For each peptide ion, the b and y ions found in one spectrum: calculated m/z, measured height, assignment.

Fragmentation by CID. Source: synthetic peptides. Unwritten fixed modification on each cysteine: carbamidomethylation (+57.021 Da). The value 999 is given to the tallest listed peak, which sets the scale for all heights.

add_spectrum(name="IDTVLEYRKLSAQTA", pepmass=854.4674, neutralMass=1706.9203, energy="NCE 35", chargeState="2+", ions={740.412: (999, "y13²⁺"), 1231.704: (380, "b10"), 1037.574: (290, "y9"), 1166.616: (230, "y10"), 1279.700: (200, "y11"), 759.420: (190, "b13²⁺"), 1118.620: (170, "b9"), 990.525: (140, "b8"), 1389.774: (130, "b12"), 640.354: (110, "y11²⁺"), 874.510: (110, "y8"), 718.409: (100, "y7"), 1318.737: (80, "b11"), 330.166: (70, "b3"), 429.234: (70, "b4"), 809.944: (60, "b14²⁺"), 797.925: (50, "y14²⁺"), 659.872: (40, "b11²⁺"), 671.361: (40, "b6"), 689.888: (40, "y12²⁺"), 695.390: (40, "b12²⁺"), 477.230: (30, "y5"), 542.318: (30, "b5"), 590.314: (30, "y6"), 616.356: (30, "b10²⁺"), 319.161: (20, "y3"), 519.291: (20, "y9²⁺"), 559.814: (20, "b9²⁺"), 834.424: (20, "b7"), 1378.769: (20, "y12"), 583.812: (10, "y10²⁺")})

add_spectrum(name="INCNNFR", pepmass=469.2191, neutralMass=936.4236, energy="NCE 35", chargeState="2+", ions={710.304: (999, "y5"), 412.677: (463, "y6²⁺"), 228.134: (246, "b2"), 550.273: (232, "y4"), 322.187: (217, "y2"), 824.347: (203, "y6"), 436.230: (159, "y3"), 355.656: (145, "y5²⁺"), 388.165: (130, "b3"), 175.119: (101, "y1"), 616.251: (43, "b5"), 763.319: (43, "b6"), 502.208: (29, "b4")})

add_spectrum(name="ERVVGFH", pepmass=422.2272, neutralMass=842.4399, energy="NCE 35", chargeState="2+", ions={688.378: (999, "b6"), 357.706: (609, "y6²⁺"), 156.077: (599, "y1"), 360.167: (140, "y3"), 484.288: (130, "b4"), 541.309: (80, "b5"), 558.303: (80, "y5"), 286.151: (50, "b2"), 303.145: (50, "y2"), 459.235: (50, "y4"), 385.219: (40, "b3")})

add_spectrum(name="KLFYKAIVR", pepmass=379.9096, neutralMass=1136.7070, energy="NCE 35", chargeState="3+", ions={505.313: (999, "y8²⁺"), 448.771: (782, "y7²⁺"), 458.309: (652, "y4"), 274.187: (434, "y2"), 387.271: (304, "y3"), 229.658: (217, "y4²⁺"), 552.318: (130, "b4"), 680.413: (130, "b5"), 175.119: (87, "y1"), 375.237: (87, "y6²⁺")})

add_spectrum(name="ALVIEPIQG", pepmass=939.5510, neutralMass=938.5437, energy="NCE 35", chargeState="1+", ions={864.519: (999, "b8"), 414.235: (989, "y4"), 736.460: (390, "b7"), 543.277: (220, "y5"), 656.361: (210, "y6"), 526.324: (170, "b5"), 623.376: (70, "b6"), 755.430: (70, "y7"), 397.281: (60, "b4"), 317.182: (20, "y3"), 868.514: (20, "y8"), 284.197: (10, "b3")})

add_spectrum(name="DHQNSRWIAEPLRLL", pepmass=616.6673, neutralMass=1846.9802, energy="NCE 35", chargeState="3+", ions={798.454: (999, "y13²⁺"), 734.425: (440, "y12²⁺"), 811.504: (420, "y7"), 554.768: (290, "b9²⁺"), 611.424: (270, "y5"), 462.707: (250, "b7²⁺"), 519.249: (220, "b8²⁺"), 253.093: (200, "b2"), 740.466: (160, "y6"), 677.404: (120, "y11²⁺"), 582.227: (100, "b5"), 495.195: (90, "b4"), 924.588: (70, "y8"), 306.216: (60, "y5²⁺"), 369.668: (60, "b6²⁺"), 555.837: (60, "y9²⁺"), 858.950: (60, "b14²⁺"), 381.152: (50, "b3"), 802.408: (50, "b13²⁺"), 401.287: (40, "y3"), 514.371: (40, "y4"), 738.328: (40, "b6"), 370.737: (30, "y6²⁺"), 245.186: (20, "y2"), 724.357: (20, "b12²⁺"), 1110.667: (20, "y9"), 633.888: (10, "y10²⁺"), 1037.491: (10, "b8"), 1108.528: (10, "b9"), 1237.571: (10, "b10")})

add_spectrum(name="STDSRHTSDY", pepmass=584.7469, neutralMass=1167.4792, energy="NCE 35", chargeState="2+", ions={494.210: (999, "b9²⁺"), 485.188: (260, "y4"), 436.696: (90, "b8²⁺"), 490.707: (90, "y8²⁺"), 547.247: (90, "b5"), 684.306: (90, "b6"), 433.194: (80, "y7²⁺"), 541.231: (70, "y9²⁺"), 785.354: (60, "b7"), 980.407: (50, "y8"), 297.108: (40, "y2"), 384.140: (40, "y3"), 393.180: (40, "b7²⁺"), 865.380: (40, "y7"), 182.081: (30, "y1"), 189.087: (20, "b2"), 304.114: (20, "b3"), 622.247: (20, "y5"), 778.348: (20, "y6"), 872.386: (20, "b8"), 987.413: (20, "b9"), 311.627: (10, "y5²⁺")})